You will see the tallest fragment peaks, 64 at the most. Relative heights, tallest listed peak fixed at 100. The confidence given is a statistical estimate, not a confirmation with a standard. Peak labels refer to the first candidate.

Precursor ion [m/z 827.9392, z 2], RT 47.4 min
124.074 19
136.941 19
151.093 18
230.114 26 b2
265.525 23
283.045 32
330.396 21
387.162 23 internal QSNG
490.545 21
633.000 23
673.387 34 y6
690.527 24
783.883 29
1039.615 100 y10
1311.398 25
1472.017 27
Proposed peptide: TQSNGQPVAVAQVEVK
Conf.: low

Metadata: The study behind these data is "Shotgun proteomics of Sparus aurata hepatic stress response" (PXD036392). Sample organism: Sparus aurata. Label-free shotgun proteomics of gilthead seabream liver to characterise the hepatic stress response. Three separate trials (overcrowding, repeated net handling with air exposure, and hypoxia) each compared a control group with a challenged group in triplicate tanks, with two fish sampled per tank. Experimental condition: material: liver; trial: overcrowding; time: 54 days. The proteins underwent trypsin digestion. Data acquired on Q Exactive.